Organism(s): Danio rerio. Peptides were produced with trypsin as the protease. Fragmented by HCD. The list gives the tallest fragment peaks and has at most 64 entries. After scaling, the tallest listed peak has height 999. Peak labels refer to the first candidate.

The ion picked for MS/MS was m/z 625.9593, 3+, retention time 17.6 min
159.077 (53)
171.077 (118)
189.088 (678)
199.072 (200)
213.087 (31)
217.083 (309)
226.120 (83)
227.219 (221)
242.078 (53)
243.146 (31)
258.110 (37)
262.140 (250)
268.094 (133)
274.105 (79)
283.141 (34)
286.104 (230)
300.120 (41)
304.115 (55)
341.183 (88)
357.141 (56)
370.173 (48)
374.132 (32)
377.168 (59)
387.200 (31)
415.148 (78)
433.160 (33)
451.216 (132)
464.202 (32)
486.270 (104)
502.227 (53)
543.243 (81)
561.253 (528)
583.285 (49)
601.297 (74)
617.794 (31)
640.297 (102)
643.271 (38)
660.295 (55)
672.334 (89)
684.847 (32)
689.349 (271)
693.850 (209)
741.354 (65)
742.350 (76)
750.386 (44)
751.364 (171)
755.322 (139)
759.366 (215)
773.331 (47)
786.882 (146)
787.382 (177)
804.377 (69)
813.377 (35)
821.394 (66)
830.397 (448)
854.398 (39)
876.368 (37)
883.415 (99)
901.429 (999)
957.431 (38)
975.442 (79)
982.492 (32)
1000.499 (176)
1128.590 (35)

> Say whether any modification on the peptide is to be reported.
No.

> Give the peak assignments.
m/z 262.140: y2+ +DK
m/z 377.168: y3+ +D
m/z 189.088: y3++
m/z 464.202: y4+ +S
m/z 561.253: y5+ +P
m/z 689.349: y6+ +K
m/z 804.377: y7+ +D
m/z 901.429: y8+ +P
m/z 451.216: y8++
m/z 1000.499: y9+ +V
m/z 1128.590: y10+ +K
m/z 693.850: y13++ +SGN
m/z 751.364: y14++ +D
m/z 786.882: y15++ +A
m/z 830.397: y16++ +S
m/z 217.083: b2+ +DT
m/z 304.115: b3+ +S
m/z 876.368: b9+
m/z 975.442: b10+ +V
m/z 543.243: y5-H2O+
m/z 883.415: y8-H2O+
m/z 982.492: y9-H2O+
m/z 684.847: y13-H2O++
m/z 821.394: y16-H2O++
m/z 199.072: b2-H2O+
m/z 286.104: b3-H2O+
m/z 357.141: b4-H2O+
m/z 957.431: b10-H2O+
m/z 741.354: b15-H2O++
m/z 159.077: internal-SA
m/z 213.087: internal-PD
m/z 243.146: internal-NK
m/z 274.105: internal-SAD
m/z 300.120: internal-PSD
m/z 341.183: internal-PDK
m/z 374.132: internal-DSGN
m/z 387.200: internal-SGNK
m/z 415.148: internal-PSDD
m/z 640.297: internal-PDKPSD
m/z 787.382: y15++ isotope

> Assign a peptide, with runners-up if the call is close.
#1 DTSADSGNKVPDKPSDDK, 99%

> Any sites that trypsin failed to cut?
The sequence shows 1: after K9.

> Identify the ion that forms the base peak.
m/z 901.429 is y8+: the last 8 residues (PDKPSDDK), charge 1+.

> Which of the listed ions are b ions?
b2, b3, b9 and b10.